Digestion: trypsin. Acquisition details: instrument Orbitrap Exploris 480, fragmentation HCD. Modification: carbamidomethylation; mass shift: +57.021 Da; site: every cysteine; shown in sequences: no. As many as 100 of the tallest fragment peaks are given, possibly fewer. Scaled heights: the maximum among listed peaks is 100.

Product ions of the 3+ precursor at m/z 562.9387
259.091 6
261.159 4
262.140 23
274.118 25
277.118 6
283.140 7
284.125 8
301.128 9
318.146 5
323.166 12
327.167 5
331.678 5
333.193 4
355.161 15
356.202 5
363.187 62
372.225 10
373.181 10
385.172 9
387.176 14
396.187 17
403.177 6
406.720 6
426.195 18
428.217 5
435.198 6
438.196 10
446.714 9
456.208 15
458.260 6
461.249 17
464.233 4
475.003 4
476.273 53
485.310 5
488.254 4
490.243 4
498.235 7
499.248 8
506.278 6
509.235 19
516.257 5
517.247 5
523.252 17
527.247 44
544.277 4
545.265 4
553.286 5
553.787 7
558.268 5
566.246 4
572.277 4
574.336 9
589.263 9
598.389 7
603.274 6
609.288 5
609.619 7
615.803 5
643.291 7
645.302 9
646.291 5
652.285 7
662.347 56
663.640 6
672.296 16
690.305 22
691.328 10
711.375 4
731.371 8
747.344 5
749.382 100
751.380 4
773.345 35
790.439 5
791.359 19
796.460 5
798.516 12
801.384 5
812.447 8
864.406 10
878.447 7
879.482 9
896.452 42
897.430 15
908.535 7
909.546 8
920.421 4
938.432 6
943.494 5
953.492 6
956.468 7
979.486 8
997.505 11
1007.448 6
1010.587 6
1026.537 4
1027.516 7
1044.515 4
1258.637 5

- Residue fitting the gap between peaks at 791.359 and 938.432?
  Subtraction gives 147.073, which matches the residue mass of phenylalanine (F) (147.068).

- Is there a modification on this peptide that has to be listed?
  Nope.

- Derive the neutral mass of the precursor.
  Computed: 1685.794 Da. Method: (m/z − 1.00728) × 3.

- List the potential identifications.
  - TPEGAAYTFSWLTDK 99%

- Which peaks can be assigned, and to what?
  262.14 y2, 274.12 internal-SW, 284.13 internal-PEG, 323.17 y5-NH3++, 331.68 y5++, 355.16 internal-PEGA, 363.19 y3, 385.17 b4, 426.20 internal-PEGAA, 428.22 a5, 438.20 b5-H2O, 456.21 b5, 458.26 y4-H2O, 476.27 y4, 488.25 internal-SWLT, 490.24 y8-H2O++, 499.25 y8++, 509.24 b6-H2O, 527.25 b6, 572.28 y9-NH3++, 589.26 internal-PEGAAY, 662.35 y5, 672.30 b7-H2O, 690.31 b7, 731.37 y6-H2O, 749.38 y6, 773.35 b8-H2O, 791.36 b8, 878.45 y7-H2O, 896.45 y7, 920.42 b9-H2O, 938.43 b9, 979.49 y8-H2O, 997.51 y8, 1007.45 b10-H2O
Likely also present: GSIYHSHSFDATMTHIAGWK, 4+, precursor 562.27. Ions: 333.19 y2, 461.25 y4, 558.27 b5, 574.34 y5, 645.30 b6, 812.45 y7